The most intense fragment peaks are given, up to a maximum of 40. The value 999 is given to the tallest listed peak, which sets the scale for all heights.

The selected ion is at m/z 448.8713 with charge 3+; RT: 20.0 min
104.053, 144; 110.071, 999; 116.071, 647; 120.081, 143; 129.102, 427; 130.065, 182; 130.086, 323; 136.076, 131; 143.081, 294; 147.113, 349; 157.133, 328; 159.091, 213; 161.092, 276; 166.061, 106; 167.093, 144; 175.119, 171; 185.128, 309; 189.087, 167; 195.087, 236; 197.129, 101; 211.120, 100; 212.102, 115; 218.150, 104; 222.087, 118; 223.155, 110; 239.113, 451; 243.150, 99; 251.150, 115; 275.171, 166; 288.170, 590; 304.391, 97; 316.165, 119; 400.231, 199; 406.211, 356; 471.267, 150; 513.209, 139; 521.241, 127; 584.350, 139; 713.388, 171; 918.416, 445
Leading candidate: STTHPNWDMGAK
Posterior probability: 0.99
Chemical formula: C57H85N17O19S | Monoisotopic mass: 1343.5928 Da | Precursor mass error: -0.6 ppm | Bonds covered: 7 of 11 | Source protein: 1-deoxy-D-xylulose-5-phosphate reductoisomerase (PCOR1329_LOCUS63291, A0ABN9W1Z1) | Residues: 165-176 | Precursor neutral mass: 1343.592 Da | Order not shown by the fragments: S1-T2, T3-H4, P5-W7
Annotated peaks:
y1: 147.113
y2: 218.150
y3: 275.171
y4: 406.211
y5: 521.241
y8: 918.416
b2: 189.087
y1-H2O: 129.102
y1-NH3: 130.086
a2: 161.092
internal-PNWD: 513.209
imm. M: 104.053
imm. H: 110.071
imm. W: 159.091

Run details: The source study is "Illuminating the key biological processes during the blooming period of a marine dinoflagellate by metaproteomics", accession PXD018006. Origin (species): Prorocentrum donghaiense. Sample conditions: material: cells (field phytoplankton); setting: coastal sea, dinoflagellate bloom area; extract: tryptic peptides, high-pH reversed-phase fraction. The peptides come from proteins digested with trypsin. The measurements used Q Exactive HF as the mass spectrometer and HCD for fragmentation.